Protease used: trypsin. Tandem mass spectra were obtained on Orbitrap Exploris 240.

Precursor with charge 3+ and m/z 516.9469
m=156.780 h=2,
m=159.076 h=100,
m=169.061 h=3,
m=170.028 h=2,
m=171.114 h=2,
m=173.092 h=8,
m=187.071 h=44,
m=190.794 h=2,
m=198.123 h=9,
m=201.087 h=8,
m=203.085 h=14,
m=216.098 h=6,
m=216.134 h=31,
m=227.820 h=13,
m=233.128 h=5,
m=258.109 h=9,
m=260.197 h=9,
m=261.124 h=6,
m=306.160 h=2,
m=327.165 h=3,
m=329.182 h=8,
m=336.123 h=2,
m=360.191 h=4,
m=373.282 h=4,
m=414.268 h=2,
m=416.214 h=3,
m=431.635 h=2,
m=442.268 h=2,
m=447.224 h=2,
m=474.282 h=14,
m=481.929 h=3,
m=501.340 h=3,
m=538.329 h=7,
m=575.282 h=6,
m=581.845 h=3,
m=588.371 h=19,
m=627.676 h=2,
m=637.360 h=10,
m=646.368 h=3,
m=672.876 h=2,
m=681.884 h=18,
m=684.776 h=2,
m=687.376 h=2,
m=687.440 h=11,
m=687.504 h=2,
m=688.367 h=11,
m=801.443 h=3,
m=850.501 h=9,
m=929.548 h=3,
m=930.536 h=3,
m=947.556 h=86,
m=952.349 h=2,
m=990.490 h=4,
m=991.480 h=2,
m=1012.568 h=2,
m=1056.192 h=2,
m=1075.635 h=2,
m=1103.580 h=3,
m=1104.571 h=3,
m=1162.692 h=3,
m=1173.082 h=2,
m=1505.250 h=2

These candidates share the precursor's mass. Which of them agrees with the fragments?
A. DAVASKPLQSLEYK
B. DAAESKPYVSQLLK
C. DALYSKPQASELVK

Candidate B, DAAESKPYVSQLLK. The counts of b and y ions that match are 2 for A, 15 for B and 3 for C.

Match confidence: firm
Interpreted peaks: 159.076 a(2), 169.061 b(2)-H2O, 173.092 internal-AE-CO, 187.071 b(2), 198.123 internal-SK-H2O, 201.087 internal-AE, 216.098 internal-SQ, 216.134 internal-SK, 233.128 internal-PY-CO, 258.109 b(3), 260.197 y(2), 261.124 internal-PY, 329.182 internal-SQL, 360.191 internal-PYV, 373.282 y(3), 416.214 internal-AESK, 442.268 internal-SQLL, 447.224 internal-PYVS, 474.282 y(8)++, 501.340 y(4), 538.329 y(9)++, 575.282 internal-PYVSQ, 581.845 y(10)++, 588.371 y(5), 637.360 y(11)-H2O++, 646.368 y(11)++, 672.876 y(12)-H2O++, 681.884 y(12)++, 687.440 y(6), 688.367 internal-PYVSQL, 850.501 y(7), 929.548 y(8)-H2O, 930.536 y(8)-NH3, 947.556 y(8), 1162.692 y(10)